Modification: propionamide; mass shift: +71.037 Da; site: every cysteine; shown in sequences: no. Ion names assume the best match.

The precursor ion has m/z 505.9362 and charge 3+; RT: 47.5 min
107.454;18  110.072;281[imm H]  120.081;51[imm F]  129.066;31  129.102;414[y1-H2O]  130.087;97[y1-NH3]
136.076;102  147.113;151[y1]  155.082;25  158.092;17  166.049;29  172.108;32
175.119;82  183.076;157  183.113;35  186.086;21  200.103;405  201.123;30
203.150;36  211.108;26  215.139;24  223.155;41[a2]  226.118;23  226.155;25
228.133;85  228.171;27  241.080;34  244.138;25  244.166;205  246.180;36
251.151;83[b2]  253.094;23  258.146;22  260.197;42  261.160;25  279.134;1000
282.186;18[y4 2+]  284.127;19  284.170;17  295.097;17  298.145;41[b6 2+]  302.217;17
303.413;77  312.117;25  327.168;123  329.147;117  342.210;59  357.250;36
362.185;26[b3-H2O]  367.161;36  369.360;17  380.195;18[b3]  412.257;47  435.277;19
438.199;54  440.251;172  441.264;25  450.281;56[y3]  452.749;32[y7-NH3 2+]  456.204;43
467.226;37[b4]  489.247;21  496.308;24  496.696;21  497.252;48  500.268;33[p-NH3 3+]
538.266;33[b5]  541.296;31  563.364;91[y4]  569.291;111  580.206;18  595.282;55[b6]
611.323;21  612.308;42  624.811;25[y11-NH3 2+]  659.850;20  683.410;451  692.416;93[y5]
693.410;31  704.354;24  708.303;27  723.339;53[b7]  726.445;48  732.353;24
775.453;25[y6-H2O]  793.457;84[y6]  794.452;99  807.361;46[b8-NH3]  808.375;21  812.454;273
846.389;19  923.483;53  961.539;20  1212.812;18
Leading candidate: HLESAGQTEIFRK (0.99)
Precursor error: +1.7 ppm | Intensity explained: 27% | Bonds covered: 10 of 12 | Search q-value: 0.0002 | Measured neutral mass: 1514.787 Da | Residues whose order the peaks leave open: H1-L2, F11-R12

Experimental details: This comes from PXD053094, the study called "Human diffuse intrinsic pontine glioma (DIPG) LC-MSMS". The material is from Homo sapiens. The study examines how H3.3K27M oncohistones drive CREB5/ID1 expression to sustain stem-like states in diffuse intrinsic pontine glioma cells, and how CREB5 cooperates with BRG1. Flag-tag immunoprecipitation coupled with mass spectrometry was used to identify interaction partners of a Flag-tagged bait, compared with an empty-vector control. Sample details: material: anti-Flag immunoprecipitate from whole-cell lysate; extract: Flag affinity pull-down, SDS-PAGE gel bands. The enzyme used for digestion was trypsin. For these measurements the instrument was Q Exactive HF and fragmentation was done by HCD.